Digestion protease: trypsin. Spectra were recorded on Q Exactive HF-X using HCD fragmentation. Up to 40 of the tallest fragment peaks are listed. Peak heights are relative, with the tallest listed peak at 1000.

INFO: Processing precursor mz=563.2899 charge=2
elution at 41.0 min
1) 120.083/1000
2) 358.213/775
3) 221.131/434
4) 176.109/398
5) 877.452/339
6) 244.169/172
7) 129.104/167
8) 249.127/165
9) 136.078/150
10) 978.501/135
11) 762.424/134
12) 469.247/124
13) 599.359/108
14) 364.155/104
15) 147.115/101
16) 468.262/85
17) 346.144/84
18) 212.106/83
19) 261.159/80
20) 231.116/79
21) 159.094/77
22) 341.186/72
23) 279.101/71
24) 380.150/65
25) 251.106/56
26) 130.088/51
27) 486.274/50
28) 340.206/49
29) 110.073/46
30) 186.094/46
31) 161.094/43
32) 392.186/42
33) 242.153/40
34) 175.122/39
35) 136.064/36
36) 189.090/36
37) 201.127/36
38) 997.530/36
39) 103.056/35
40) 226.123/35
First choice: FTDYLQPNK
Chance of being right: 0.99
Alternatives: none found
Theoretical neutral mass: 1124.5502 Da
Mass error: +13.3 ppm
Bond coverage: 8 of 8
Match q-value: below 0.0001
Neutral mass: 1124.565 Da
Fragment annotation: y1 at 147.115, y2 at 261.159, y3 at 358.213, y4 at 486.274, y5 at 599.359, y6 at 762.424, y7 at 877.452, y8 at 978.501, b2 at 249.127, b3 at 364.155, y1-H2O at 129.104, y1-NH3 at 130.088, y3-NH3 at 341.186, y4-H2O at 468.262, y4-NH3 at 469.247, b2-H2O at 231.116, b3-H2O at 346.144, a2 at 221.131, PN internal at 212.106, QP internal at 226.123, LQ internal at 242.153, DY-CO internal at 251.106, DY internal at 279.101, TDY internal at 380.150, DYL internal at 392.186, immonium F at 120.083, immonium Y at 136.078